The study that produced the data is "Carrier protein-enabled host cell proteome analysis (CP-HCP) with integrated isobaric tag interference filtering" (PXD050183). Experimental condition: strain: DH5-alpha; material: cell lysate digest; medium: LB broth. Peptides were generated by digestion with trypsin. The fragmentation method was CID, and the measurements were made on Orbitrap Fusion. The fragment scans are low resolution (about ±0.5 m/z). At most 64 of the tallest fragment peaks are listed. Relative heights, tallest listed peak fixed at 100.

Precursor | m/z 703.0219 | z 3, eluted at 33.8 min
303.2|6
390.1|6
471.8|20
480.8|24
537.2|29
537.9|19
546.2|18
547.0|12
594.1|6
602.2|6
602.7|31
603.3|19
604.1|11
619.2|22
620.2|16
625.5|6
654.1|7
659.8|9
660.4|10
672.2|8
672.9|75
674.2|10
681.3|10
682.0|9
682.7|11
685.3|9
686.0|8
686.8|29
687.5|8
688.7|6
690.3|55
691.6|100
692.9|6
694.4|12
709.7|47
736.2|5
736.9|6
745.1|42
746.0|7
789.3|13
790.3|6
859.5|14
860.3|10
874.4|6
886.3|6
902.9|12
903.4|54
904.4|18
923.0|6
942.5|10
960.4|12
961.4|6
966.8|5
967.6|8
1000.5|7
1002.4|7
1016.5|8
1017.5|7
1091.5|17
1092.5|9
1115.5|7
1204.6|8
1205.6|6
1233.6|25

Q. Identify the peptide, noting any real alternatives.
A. [TMT6plex]-MIQEQTMLNVADNSGAR (confidence 99%)

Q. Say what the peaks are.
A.
m/z 303.2: y3+
m/z 390.1: y4+
m/z 619.2: y6+
m/z 690.3: y7+
m/z 789.3: y8+
m/z 1016.5: y10+
m/z 874.4: y16++
m/z 859.5: b5+
m/z 960.4: b6+
m/z 480.8: b6++
m/z 1091.5: b7+
m/z 546.2: b7++
m/z 1204.6: b8+
m/z 602.7: b8++
m/z 659.8: b9++
m/z 709.7: b10++
m/z 745.1: b11++
m/z 902.9: b14++
m/z 672.2: y7-H2O+
m/z 886.3: y9-NH3+
m/z 942.5: b6-H2O+
m/z 790.3: y8+ M+1
m/z 860.3: b5+ M+1
m/z 961.4: b6+ M+1
m/z 1017.5: y10+ M+1
m/z 1092.5: b7+ M+1
m/z 1205.6: b8+ M+1

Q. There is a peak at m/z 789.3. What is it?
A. mz=789.3; ion=y8+; description=the last 8 residues (VADNSGAR), charge 1+

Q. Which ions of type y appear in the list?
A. y3, y4, y6, y7, y8, y10 and y16.

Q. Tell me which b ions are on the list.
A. b5, b6, b7, b8, b9, b10, b11 and b14.